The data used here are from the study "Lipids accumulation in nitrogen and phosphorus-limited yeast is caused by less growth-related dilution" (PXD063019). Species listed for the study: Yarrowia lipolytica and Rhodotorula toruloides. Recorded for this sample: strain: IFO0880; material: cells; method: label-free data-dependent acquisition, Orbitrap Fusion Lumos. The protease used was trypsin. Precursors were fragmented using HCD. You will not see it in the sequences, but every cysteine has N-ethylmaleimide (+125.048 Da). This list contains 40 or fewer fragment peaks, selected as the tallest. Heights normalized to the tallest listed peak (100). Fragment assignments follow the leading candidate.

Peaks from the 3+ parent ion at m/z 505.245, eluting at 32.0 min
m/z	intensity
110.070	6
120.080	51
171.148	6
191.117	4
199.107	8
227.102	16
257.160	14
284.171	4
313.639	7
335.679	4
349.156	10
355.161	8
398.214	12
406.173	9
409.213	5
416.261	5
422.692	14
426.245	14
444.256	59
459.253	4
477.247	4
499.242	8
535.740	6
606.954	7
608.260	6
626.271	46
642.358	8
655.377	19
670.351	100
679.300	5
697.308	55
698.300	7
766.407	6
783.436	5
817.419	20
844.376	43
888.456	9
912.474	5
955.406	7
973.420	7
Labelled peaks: b6 at 670.351 | b4 at 444.256 | y6 at 697.308 | b2-NH3++ at 120.080 | y5 at 626.271 | y7 at 844.376 | b7 at 817.419 | internal PE at 227.102 | y7++ at 422.692 | b4-H2O at 426.245 | y4 at 398.214 | y6++ at 349.156 | b8 at 888.456 | a6 at 642.358 | precursor-H2O+++ at 499.242 | internal PE-CO at 199.107 | y5++ at 313.639 | y8-H2O at 955.406 | y8 at 973.420 | y9++ at 535.740 | imm. H at 110.070 | a4 at 416.261 | b7++ at 409.213 | b6++ at 335.679 | y2 at 284.171
Peptide: RVTSPEFACGGHK
Confidence: 99%
Matched intensity: 83%
Residues the ladder does not order: R1-S4, H12-K13